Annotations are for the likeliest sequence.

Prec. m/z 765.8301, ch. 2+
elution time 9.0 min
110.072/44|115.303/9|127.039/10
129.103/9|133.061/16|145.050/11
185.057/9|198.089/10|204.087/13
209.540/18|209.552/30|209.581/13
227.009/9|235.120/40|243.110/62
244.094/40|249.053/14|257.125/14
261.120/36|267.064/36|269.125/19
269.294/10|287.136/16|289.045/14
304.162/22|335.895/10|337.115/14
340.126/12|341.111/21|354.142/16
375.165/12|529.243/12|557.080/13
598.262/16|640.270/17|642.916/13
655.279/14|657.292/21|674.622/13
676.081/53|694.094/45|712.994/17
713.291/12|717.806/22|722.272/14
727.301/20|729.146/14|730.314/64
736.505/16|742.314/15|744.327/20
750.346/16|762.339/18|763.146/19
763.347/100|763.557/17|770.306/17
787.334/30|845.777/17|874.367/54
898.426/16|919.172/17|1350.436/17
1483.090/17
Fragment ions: 133.06 (y1 +N), 261.12 (y2 +Q), 375.17 (y3 +N), 730.31 (y7), 787.33 (y8 +G), 874.37 (y9 +S), 287.14 (b3 +ASQ), 529.24 (b5 +QN), 657.29 (b6 +Q), 744.33 (b7 +S), 243.11 (y2-H2O), 244.09 (y2-NH3), 713.29 (y7-NH3), 770.31 (y8-NH3), 269.13 (b3-H2O), 640.27 (b6-NH3), 727.30 (b7-NH3), 598.26 (int. PSGNNQ)
Putative peptide: ASQQNQSGPSGNNQN
Match confidence: high
Not ruled out: none in contention
Share of listed intensity explained: 35% | Backbone bonds with an ion: 8 of 14 | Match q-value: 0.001 | Protein: TAR DNA-binding protein 43 (TARDBP, Q13148) | Residues: 341-355 | Organism: Homo sapiens | Measured neutral mass: 1529.646 Da | Residues the ladder does not order: A1-Q3, Q4-N5, P9-N12

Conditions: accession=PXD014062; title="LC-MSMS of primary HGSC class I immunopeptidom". organism=Homo sapiens. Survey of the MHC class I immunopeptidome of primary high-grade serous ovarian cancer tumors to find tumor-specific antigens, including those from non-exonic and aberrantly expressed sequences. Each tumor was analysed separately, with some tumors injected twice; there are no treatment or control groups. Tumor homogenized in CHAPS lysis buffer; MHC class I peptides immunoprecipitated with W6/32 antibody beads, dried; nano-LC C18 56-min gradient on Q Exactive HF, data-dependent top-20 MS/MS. Sample details: material: ovarian tumor tissue; clinical group: high-grade serous ovarian carcinoma; extract: MHC class I immunoprecipitated peptides (W6/32). Enzyme: none (no digestion step). The measurements were made on Q Exactive HF.